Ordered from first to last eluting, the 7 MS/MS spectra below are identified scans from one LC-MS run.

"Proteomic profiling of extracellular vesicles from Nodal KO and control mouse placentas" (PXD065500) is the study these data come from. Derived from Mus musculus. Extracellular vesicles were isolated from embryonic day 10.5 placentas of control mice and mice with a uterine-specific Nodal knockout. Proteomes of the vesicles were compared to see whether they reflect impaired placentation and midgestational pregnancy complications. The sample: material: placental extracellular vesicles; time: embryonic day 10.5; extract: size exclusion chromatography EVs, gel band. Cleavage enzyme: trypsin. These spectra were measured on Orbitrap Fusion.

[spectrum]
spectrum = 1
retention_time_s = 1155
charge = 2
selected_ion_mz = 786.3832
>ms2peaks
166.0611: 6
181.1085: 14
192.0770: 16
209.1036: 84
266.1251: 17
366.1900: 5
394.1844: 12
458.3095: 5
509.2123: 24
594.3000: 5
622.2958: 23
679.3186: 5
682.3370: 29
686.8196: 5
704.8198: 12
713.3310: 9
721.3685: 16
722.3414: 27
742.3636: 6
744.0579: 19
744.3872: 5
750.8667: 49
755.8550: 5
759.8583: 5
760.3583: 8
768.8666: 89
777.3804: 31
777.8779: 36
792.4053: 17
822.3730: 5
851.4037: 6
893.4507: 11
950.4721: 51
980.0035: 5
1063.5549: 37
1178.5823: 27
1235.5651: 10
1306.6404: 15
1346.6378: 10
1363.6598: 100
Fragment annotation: 721.3685: y6; 792.4053: y7 +A; 893.4507: y8 +T; 950.4721: y9 +G; 1063.5549: y10 +L; 1178.5823: y11 +D; 1306.6404: y12 +Q; 1363.6598: y13 +G; 682.3370: y13^2+; 750.8667: y14^2+ +H; 209.1036: b2 +AH; 266.1251: b3 +G; 394.1844: b4 +Q; 509.2123: b5 +D; 622.2958: b6 +L; 679.3186: b7 +G; 851.4037: b9 +TA; 713.3310: b14^2+; 1346.6378: y13-NH3; 704.8198: b14-NH3^2+; 181.1085: a2; 366.1900: a4; 594.3000: a6; 777.3804: prec-H2O^2+; 777.8779: prec-NH3^2+
Proposed peptide: AHGQDLGTAGSC[+58.0055]LRK
Estimated confidence: probable
Also possible: n/a

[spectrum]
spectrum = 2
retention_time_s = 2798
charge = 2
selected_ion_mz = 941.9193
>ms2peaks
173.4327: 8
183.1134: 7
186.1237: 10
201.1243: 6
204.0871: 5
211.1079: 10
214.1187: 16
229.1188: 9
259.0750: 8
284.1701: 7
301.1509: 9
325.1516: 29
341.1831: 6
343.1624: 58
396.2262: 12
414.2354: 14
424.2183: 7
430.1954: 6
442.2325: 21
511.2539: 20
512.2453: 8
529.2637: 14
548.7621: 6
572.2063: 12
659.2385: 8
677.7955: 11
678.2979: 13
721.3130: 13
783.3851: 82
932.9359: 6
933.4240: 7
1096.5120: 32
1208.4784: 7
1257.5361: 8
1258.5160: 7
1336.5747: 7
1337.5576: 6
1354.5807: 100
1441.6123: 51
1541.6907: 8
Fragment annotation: 284.1701: y2 +HK; 783.3851: y6; 1096.5120: y9 +PTD; 548.7621: y9^2+; 1257.5361: y10 +C[+58.0055]; 1354.5807: y11 +P; 677.7955: y11^2+; 1441.6123: y12 +S; 721.3130: y12^2+; 229.1188: b2 +EV; 343.1624: b3 +N; 442.2325: b4 +V; 529.2637: b5 +S; 1336.5747: y11-H2O; 1337.5576: y11-NH3; 211.1079: b2-H2O; 325.1516: b3-H2O; 424.2183: b4-H2O; 511.2539: b5-H2O; 201.1243: a2; 414.2354: a4; 186.1237: VN-CO internal; 214.1187: VN internal; 259.0750: PC[+58.0055] internal; 301.1509: NVS internal; 572.2063: PC[+58.0055]PTD internal; 678.2979: y11^2+ isotope
Proposed peptide: EVNVSPC[+58.0055]PTDPC[+58.0055]QLHK
Estimated confidence: probable
Also possible: n/a

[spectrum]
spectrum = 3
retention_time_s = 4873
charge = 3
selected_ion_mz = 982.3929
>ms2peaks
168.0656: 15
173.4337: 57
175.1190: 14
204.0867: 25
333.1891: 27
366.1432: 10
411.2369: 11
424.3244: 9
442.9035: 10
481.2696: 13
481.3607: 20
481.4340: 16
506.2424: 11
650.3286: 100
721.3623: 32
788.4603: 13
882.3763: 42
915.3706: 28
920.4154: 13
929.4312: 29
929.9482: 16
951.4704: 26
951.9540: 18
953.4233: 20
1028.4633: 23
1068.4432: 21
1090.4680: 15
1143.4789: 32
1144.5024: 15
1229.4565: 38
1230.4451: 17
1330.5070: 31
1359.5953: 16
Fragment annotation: 175.1190: y1 +R; 333.1891: y3 +TG; 650.3286: y6 +PGY; 721.3623: y7 +A; 882.3763: y8 +C[+58.0055]; 953.4233: y9 +A; 1068.4432: y10 +D; 1229.4565: y11 +C[+58.0055]; 1330.5070: y12 +T; 506.2424: b4; 915.3706: b7 +TC[+58.0055]F; 1028.4633: b8 +L; 1143.4789: b9 +D; 1230.4451: y11 isotope
Proposed peptide: RFSDTC[+58.0055]FLDTDGQATC[+58.0055]DAC[+58.0055]APGYTGR
Estimated confidence: probable
Also possible: n/a

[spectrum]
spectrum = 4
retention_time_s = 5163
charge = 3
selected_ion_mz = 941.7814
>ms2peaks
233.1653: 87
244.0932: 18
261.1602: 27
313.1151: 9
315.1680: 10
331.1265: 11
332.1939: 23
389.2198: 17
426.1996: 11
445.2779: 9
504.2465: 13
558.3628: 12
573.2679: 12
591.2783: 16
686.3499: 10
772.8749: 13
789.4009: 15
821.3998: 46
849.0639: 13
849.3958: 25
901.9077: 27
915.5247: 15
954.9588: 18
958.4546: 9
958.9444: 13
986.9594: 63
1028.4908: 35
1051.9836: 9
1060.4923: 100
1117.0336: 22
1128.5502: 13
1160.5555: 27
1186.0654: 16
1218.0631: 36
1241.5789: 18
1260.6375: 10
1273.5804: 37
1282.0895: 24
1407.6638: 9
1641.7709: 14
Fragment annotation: 332.1939: y3 +QGK; 445.2779: y4 +I; 558.3628: y5 +L; 915.5247: y8 +NKD; 1260.6375: y11 +TED; 1407.6638: y12 +M[+15.9949]; 772.8749: y13^2+ +H; 1641.7709: y14 +P; 821.3998: y14^2+; 901.9077: y15^2+ +C[+58.0055]; 958.4546: y16^2+ +L; 986.9594: y17^2+ +G; 1060.4923: y18^2+ +F; 1117.0336: y19^2+ +I; 1160.5555: y20^2+ +S; 1218.0631: y21^2+ +D; 1282.0895: y22^2+ +Q; 261.1602: b2 +FI; 389.2198: b3 +Q; 504.2465: b4 +D; 591.2783: b5 +S; 315.1680: y3-NH3; 789.4009: y14-CH4SO^2+; 954.9588: y17-CH4SO^2+; 1028.4908: y18-CH4SO^2+; 1051.9836: y18-NH3^2+; 1128.5502: y20-CH4SO^2+; 1186.0654: y21-CH4SO^2+; 1273.5804: y22-NH3^2+; 573.2679: b5-H2O; 686.3499: b6-H2O; 233.1653: a2; 244.0932: QD internal; 313.1151: QDS-H2O internal; 331.1265: QDS internal; 958.9444: y16^2+ isotope
Proposed peptide: FIQDSIFGLC[+58.0055]PHM[+15.9949]TEDNKDLIQGK
Estimated confidence: probable
Also possible: n/a

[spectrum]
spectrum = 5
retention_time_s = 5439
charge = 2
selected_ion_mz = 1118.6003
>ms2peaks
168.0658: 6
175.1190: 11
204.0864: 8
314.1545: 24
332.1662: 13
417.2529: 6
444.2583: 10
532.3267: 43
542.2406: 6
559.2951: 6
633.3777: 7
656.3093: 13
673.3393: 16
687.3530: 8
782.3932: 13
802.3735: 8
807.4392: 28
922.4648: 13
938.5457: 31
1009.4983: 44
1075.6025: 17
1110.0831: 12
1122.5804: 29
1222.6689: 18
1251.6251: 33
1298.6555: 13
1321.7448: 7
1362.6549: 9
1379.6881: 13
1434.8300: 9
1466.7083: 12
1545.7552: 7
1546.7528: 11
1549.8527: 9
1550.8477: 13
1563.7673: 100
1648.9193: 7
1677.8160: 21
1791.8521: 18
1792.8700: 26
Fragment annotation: 175.1190: y1 +R; 444.2583: y4 +PAT; 938.5457: y9; 1075.6025: y10 +H; 1222.6689: y11 +F; 1321.7448: y12 +V; 1434.8300: y13 +L; 1549.8527: y14 +D; 1648.9193: y15 +V; 687.3530: b6; 802.3735: b7 +D; 1298.6555: b11; 1110.0831: prec-NH3^2+; 1550.8477: y14 isotope
Proposed peptide: C[+58.0055]LANKVDLVFHPNIGLPATR
Estimated confidence: probable
Also possible: n/a
Likely interfering peptide: ISMINNPSQEISDSSTPIFR (2+, m/z 1118.55): 332.1662: b3; 532.3267: y4; 559.2951: b5; 633.3777: y5; 673.3393: b6; 807.4392: y7; 922.4648: y8; 1009.4983: y9; 1122.5804: y10; 1251.6251: y11; 1379.6881: y12; 1466.7083: y13; 1563.7673: y14; 1677.8160: y15; 1791.8521: y16

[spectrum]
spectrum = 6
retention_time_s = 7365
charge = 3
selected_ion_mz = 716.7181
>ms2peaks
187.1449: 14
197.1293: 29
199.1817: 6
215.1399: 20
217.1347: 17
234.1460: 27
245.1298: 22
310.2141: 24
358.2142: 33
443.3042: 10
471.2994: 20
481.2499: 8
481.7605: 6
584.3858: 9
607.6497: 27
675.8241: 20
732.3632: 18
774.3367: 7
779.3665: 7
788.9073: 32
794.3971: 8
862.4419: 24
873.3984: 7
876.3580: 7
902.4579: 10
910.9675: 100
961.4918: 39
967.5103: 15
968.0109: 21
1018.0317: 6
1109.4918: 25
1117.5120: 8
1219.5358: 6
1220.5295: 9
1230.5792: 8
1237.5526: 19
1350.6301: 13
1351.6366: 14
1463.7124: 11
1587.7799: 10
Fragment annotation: 234.1460: y2 +SK; 1109.4918: y10; 1237.5526: y11 +Q; 1350.6301: y12 +L; 675.8241: y12^2+; 1463.7124: y13 +L; 732.3632: y13^2+; 788.9073: y14^2+ +L; 862.4419: y15^2+ +F; 910.9675: y16^2+ +P; 607.6497: y16^3+; 967.5103: y17^2+ +L; 1018.0317: y18^2+ +T; 215.1399: b2 +LT; 1219.5358: y11-H2O; 1220.5295: y11-NH3; 902.4579: y16-NH3^2+; 197.1293: b2-H2O; 310.2141: b3-H2O; 187.1449: a2; 217.1347: PF-CO internal; 245.1298: PF internal; 358.2142: LPF internal; 471.2994: LPFL internal; 584.3858: PFLLL internal; 968.0109: y17^2+ isotope; 1351.6366: y12 isotope
Proposed peptide: LTLPFLLLQGSADRLC[+58.0055]DSK
Estimated confidence: probable
Also possible: n/a

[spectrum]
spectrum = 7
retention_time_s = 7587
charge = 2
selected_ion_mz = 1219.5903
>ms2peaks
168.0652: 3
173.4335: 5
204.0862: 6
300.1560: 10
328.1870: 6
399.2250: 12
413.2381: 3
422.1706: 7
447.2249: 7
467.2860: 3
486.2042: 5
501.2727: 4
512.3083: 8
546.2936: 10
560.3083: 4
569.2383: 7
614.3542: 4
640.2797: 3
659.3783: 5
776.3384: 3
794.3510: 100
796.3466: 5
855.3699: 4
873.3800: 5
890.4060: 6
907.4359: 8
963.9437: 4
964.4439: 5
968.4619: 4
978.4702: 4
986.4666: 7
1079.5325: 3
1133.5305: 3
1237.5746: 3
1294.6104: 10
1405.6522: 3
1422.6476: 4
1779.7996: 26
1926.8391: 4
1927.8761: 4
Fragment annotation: 422.1706: y4; 569.2383: y5 +F; 640.2797: y6 +A; 794.3510: y8 +PG; 907.4359: y9 +I; 978.4702: y10 +A; 1079.5325: y11 +T; 1237.5746: y13 +GT; 1294.6104: y14 +G; 1779.7996: y18; 890.4060: y18^2+; 963.9437: y19^2+ +F; 328.1870: b3 +VLD; 399.2250: b4 +A; 512.3083: b5 +L; 659.3783: b6 +F; 1405.6522: y15-NH3; 300.1560: LDA internal; 413.2381: LDAL internal; 447.2249: DALF internal; 486.2042: PC[+58.0055]VQ internal; 964.4439: y19^2+ isotope
Proposed peptide: VLDALFPC[+58.0055]VQGGTTAIPGAFGC[+58.0055]GK
Estimated confidence: probable
Also possible: n/a